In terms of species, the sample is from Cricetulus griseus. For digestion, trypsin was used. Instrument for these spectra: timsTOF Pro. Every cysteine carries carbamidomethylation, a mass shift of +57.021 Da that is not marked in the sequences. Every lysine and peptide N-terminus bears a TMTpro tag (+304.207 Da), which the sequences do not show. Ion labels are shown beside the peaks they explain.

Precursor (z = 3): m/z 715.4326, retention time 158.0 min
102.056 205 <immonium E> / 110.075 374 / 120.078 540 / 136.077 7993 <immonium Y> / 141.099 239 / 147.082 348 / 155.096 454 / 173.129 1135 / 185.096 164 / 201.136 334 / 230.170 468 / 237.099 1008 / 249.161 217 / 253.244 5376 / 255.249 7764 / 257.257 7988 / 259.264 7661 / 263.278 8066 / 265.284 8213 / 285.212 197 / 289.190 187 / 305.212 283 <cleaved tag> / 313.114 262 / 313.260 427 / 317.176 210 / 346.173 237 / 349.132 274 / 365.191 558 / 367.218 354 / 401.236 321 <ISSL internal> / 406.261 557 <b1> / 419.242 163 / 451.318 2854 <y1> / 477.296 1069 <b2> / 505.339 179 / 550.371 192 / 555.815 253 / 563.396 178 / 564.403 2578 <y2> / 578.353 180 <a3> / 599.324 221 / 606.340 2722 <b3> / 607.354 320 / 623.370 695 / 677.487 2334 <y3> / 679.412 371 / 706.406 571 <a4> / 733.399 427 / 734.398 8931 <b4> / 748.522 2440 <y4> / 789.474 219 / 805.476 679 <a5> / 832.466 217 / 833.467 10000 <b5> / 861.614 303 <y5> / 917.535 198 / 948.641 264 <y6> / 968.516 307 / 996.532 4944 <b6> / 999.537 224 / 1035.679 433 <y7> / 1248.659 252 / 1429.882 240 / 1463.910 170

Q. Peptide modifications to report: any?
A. No modification to report.

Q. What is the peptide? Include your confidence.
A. TAEQVYISSLALLK, secure

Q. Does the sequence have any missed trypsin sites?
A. No.

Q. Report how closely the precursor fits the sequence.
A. m/z (calc) = 715.4323; error = +0.5 ppm.

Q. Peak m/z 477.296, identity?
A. m/z 477.296 is due to b2, that is, the first 2 residues (TA), charge 1+.